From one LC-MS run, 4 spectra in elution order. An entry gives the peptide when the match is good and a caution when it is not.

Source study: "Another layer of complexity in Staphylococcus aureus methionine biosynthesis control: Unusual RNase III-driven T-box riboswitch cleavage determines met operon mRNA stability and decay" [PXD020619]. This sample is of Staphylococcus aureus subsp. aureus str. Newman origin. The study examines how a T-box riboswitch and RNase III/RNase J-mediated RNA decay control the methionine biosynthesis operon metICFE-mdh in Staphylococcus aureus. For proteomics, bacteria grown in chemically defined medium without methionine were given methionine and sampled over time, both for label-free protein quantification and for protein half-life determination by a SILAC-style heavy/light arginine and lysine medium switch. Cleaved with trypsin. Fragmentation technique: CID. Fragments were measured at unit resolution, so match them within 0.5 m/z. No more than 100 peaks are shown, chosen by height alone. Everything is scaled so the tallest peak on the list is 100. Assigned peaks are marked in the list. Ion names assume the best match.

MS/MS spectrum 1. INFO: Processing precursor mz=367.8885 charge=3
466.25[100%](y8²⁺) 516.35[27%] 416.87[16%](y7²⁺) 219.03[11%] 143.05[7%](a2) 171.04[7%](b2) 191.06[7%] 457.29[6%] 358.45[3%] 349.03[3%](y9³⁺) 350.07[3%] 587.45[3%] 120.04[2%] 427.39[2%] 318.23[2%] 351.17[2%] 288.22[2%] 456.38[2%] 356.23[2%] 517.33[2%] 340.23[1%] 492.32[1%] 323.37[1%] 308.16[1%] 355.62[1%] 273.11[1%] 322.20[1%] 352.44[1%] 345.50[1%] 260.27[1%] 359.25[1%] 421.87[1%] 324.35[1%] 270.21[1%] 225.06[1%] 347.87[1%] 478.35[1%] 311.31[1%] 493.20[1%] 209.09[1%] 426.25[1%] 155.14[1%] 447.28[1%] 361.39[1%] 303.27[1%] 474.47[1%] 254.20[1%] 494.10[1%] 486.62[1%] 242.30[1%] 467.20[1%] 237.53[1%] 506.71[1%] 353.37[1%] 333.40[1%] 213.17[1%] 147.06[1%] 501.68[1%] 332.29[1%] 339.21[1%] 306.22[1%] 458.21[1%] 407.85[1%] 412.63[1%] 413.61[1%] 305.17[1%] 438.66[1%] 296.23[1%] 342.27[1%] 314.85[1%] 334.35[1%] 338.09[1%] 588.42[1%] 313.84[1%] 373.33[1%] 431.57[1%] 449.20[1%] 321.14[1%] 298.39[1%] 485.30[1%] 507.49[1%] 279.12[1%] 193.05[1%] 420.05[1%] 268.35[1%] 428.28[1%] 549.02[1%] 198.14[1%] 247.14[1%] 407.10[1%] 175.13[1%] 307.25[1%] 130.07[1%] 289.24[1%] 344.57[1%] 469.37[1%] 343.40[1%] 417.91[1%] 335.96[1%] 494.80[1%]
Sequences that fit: {"GLVDKDTLIK": "uncertain"}

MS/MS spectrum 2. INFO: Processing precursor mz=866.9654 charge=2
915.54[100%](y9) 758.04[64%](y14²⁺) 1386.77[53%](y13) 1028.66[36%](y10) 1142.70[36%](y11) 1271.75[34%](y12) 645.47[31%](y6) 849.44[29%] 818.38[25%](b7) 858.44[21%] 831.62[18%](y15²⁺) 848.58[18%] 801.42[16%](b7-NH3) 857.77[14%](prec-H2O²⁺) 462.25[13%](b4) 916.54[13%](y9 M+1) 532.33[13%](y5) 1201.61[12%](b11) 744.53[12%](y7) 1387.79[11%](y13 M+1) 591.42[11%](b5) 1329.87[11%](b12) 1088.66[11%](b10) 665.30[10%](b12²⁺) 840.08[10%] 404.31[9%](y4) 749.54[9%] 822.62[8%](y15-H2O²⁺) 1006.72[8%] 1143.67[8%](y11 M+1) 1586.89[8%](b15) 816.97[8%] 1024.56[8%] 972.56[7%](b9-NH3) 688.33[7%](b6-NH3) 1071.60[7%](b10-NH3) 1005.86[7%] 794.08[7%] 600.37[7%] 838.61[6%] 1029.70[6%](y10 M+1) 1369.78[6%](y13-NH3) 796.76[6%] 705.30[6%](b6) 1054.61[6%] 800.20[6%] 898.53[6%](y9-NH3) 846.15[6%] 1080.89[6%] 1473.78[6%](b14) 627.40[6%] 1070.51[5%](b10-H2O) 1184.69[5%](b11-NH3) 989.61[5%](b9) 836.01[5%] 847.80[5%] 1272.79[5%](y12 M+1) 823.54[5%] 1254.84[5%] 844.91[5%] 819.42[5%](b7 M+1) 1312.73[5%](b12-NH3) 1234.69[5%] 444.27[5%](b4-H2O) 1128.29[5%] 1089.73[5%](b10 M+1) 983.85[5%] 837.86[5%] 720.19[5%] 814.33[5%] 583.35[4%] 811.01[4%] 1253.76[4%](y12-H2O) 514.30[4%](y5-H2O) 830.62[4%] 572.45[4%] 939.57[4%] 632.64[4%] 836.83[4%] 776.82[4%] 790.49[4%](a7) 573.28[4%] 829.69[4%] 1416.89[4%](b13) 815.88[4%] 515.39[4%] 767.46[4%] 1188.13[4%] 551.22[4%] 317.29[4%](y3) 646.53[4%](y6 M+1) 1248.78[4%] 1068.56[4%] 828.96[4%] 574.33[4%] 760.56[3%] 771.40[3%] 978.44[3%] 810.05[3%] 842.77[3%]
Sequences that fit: {"AFKDENLGNVLQSGIK": "secure"}

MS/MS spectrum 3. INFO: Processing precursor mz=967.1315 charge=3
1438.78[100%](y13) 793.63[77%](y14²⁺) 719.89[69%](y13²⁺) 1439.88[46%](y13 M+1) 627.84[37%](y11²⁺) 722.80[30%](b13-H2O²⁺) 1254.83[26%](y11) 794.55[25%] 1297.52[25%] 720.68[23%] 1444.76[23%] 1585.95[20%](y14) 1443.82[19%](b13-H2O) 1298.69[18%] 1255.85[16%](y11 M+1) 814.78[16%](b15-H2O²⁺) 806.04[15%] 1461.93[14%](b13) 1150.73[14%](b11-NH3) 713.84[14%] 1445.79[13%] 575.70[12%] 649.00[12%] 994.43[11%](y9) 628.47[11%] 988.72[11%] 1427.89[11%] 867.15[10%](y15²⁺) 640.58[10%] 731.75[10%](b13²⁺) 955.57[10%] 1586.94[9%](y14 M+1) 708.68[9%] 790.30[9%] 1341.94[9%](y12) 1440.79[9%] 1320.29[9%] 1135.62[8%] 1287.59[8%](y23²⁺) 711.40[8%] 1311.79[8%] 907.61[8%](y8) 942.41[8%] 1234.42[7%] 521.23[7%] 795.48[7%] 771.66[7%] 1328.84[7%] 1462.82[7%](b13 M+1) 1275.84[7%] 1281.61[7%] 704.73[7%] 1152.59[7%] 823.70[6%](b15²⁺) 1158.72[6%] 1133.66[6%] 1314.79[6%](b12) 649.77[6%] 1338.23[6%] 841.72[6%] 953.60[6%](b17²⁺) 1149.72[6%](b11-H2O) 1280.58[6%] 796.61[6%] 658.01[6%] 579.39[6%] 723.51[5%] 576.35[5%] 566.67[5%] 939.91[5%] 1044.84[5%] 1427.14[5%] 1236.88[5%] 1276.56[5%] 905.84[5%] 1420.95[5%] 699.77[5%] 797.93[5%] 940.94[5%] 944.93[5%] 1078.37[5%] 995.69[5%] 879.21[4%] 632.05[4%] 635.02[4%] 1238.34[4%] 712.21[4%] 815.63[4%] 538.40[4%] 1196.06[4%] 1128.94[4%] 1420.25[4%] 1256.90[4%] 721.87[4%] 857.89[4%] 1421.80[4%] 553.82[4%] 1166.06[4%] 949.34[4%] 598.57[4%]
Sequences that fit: {"QPTPDKAEDNAFFPSPYSLSQYTAPK": "probable"}

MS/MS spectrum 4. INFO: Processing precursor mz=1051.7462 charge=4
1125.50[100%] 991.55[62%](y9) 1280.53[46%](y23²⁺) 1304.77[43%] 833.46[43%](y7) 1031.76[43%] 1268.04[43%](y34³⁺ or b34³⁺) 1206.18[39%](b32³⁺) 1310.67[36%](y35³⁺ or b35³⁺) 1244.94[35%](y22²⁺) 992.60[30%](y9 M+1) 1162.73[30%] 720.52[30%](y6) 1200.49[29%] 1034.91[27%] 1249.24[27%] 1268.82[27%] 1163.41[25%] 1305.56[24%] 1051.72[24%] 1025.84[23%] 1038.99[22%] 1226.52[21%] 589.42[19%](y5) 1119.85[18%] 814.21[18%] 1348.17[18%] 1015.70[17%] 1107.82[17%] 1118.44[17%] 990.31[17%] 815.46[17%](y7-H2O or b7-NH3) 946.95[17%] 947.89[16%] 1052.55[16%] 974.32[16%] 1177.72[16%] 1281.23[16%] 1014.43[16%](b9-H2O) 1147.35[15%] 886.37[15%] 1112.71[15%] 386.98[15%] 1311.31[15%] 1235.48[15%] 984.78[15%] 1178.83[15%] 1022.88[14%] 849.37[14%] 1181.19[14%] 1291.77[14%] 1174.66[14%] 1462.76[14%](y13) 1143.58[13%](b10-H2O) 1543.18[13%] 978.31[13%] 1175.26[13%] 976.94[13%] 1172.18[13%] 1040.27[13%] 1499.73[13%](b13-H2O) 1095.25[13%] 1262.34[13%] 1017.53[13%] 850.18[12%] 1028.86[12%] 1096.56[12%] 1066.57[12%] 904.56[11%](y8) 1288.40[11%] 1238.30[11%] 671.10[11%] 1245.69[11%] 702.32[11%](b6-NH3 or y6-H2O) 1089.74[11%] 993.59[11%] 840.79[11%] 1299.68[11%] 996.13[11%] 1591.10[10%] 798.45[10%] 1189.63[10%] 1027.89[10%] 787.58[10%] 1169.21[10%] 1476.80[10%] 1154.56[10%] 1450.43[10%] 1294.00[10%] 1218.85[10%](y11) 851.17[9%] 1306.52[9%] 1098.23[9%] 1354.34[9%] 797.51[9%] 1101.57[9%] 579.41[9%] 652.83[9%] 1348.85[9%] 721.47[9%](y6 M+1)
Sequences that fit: {"QM(+15.99)QGEEIAEEDLQKAQEQAQAIEKDENISALMNAEQK": "probable"}